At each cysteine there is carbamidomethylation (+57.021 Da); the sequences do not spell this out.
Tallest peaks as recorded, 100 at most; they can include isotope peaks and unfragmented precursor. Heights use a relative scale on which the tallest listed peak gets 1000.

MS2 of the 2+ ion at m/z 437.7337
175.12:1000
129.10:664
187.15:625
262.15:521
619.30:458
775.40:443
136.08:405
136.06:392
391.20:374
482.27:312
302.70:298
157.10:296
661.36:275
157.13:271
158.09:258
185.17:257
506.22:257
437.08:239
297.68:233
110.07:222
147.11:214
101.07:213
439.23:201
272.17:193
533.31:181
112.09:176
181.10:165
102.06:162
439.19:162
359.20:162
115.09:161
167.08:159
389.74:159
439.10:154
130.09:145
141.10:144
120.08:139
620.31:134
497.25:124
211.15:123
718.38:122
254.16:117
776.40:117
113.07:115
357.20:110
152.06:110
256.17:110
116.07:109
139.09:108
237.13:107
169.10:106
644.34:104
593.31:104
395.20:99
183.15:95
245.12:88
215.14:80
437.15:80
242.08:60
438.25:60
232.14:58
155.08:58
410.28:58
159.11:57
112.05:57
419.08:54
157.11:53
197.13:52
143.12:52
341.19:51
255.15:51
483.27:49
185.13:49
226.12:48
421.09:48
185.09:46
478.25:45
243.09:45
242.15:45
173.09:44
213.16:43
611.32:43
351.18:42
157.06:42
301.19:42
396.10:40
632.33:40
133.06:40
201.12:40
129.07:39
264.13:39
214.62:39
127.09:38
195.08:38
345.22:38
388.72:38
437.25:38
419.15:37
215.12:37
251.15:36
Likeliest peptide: VGVLDESR
Probability correct: 0.99
Other possibilities: -
PTMs: none | Monoisotopic mass: 873.4556 Da | Backbone bonds with an ion: 7 of 7 | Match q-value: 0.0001 | Protein: 40S ribosomal protein S9 (un-16, Q7SDY7) | Measured neutral mass: 873.453 Da | Residues whose order the peaks leave open: none
Peak identities: [(175.12, "y1"), (129.10, "a2"), (262.15, "y2"), (619.30, "y5"), (775.40, "y7"), (391.20, "y3"), (157.10, "b2"), (158.09, "y1-NH3"), (506.22, "y4"), (112.09, "imm. R-NH3"), (102.06, "imm. E"), (620.31, "y5 iso1"), (718.38, "y6"), (776.40, "y7 iso1"), (256.17, "b3"), (139.09, "b2-H2O"), (245.12, "y2-NH3"), (157.11, "y1-H2O")]

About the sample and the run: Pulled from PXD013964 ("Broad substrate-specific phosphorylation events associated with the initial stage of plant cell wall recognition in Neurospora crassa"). The sample was prepared from Neurospora crassa. Experimental condition: strain: FGSC 2489; genotype: wild type; medium: Vogel's salts, pre-grown on 2% sucrose; treatment: glucomannodextrins; dose: 2 mM; time: 2 minute; extract: IMAC phosphopeptide enrichment. Protein digestion was performed with trypsin. The peptides were measured on Q Exactive.